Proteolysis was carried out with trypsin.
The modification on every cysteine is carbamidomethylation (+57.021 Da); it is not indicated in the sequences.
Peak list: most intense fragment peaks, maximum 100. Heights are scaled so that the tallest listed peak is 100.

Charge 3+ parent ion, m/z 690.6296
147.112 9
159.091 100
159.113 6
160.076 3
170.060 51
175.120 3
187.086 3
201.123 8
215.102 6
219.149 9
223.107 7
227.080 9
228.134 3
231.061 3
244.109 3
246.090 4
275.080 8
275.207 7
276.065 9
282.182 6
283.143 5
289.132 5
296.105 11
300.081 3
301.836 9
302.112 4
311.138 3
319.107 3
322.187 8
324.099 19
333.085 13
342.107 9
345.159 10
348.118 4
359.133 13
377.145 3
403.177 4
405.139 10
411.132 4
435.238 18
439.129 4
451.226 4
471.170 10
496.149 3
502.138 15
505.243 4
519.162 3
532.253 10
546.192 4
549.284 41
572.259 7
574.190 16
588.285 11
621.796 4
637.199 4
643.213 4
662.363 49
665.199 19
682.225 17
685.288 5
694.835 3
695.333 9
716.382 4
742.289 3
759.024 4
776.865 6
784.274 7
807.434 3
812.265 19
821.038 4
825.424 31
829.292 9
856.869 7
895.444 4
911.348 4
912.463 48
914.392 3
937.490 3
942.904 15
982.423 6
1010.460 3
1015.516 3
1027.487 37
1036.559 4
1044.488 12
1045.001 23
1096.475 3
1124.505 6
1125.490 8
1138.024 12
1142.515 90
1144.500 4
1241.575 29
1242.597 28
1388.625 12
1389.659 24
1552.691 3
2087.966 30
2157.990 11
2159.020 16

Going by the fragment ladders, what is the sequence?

Precursor: m/z 690.6296; charge: 3+; neutral mass: 2068.867 Da.

y ladder (C-terminus first), start = water + proton (19.018):
y1 147.112: +128.094 = K
y2 275.207: +128.095 = K
y3 435.238: +160.031 = C(+57.02)
y4 549.284: +114.046 = N
y5 662.363: +113.079 = L/I
y6 825.424: +163.061 = Y
y7 912.463: +87.039 = S
y8 1027.487: +115.024 = D
y9 1142.515: +115.028 = D
y10 1241.575: +99.060 = V
y11 1388.625: +147.050 = F
Step from the last y ion to MH+: 681.25 = a gap of unknown composition

Take a proton (1.007) as the start and read the b series from the N-terminus:
b2 244.109: +243.102 = a gap, perhaps D + Q, or E + N, or G + W
b3 359.133: +115.024 = D
b4 519.162: +160.029 = C(+57.02)
b5 682.225: +163.063 = Y
b6 829.292: +147.067 = F

Combined: (243.102 Da)DCYFVDDSYLNCKK. These steps give only the mass of each gap. Any L could be I.

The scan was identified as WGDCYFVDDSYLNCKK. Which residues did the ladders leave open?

243.102 Da is WG, whose residues add up to 243.101.
Whole peptide: calculated 2068.866 Da, measured 2068.867.

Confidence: confident, 99%
Labelled peaks: y1 147.112, y2 275.207, y3 435.238, y4 549.284, y5 662.363, y6 825.424, y7 912.463, y8 1027.487, y9 1142.515, y10 1241.575, y11 1388.625, y11^2 694.835, b2 244.109, b3 359.133, b4 519.162, b5 682.225, b6 829.292, y4-17 532.253, y7-17 895.444, y8-17 1010.460, y8-18^2 505.243, y9-18 1124.505, y9-17 1125.490, internal VD 215.102, internal LN 228.134, internal DD 231.061, internal NC 275.080, internal DC 276.065, internal YF-28 283.143, internal CK 289.132, internal CY-28 296.105, internal YF 311.138, internal CY 324.099, internal GDC 333.085, internal NCK 403.177, internal DCY 439.129, internal CYF 471.170, internal GDCY 496.149, immonium W 159.091